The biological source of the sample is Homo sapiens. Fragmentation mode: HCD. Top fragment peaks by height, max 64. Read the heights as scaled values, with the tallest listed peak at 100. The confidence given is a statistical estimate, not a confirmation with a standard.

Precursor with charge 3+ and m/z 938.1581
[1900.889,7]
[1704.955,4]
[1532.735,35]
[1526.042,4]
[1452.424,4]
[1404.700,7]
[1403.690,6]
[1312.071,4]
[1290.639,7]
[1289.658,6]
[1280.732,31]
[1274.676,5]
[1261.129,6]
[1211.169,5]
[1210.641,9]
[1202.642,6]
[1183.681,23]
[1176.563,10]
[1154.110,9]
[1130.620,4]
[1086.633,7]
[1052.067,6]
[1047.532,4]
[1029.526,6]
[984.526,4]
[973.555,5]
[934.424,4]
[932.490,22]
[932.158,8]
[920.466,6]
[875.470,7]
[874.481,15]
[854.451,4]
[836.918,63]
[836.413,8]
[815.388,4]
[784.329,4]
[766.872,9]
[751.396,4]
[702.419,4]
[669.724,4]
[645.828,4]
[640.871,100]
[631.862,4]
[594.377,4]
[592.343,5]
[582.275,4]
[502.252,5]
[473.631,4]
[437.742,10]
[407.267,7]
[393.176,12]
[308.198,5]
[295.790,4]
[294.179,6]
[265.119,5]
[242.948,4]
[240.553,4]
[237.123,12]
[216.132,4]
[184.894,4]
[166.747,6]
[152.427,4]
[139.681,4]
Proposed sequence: TYQLGFHSIELNEPPLVHTAASLFK 0.99
Molecular formula: C131H198N32O37
Calculated monoisotopic mass: 2811.4596 Da
Precursor error: -2.5 ppm
Share of listed intensity explained: 66%
Bonds covered: 16 of 24
From protein: Proteasome subunit beta type-6 (PSMB6, P28072)
Protein positions: 94-118
Organism: Homo sapiens
Observed mass: 2811.452 Da
Peaks accounted for:
y12 2+	640.87
b13	1532.74
y12	1280.73
y11	1183.68
precursor-NH3 3+	932.49
y8	874.48
b3	393.18
a2	237.12
y8 2+	437.74
b10	1176.56
y22 2+	1210.64
b13 2+	766.87
y21 2+	1154.11
precursor-H2O 3+	932.16
y3	407.27
y10	1086.63
b12 iso1	1404.70
y2	294.18
b9-H2O	1029.53
y19 2+	1052.07
b12	1403.69
b16 2+	920.47
b11	1289.66
y9	973.56
b2	265.12
y11 2+	592.34
internal-PPL	308.20
y23 2+	1274.68
b8	934.42
b14 2+	815.39
y12-H2O 2+	631.86
b9	1047.53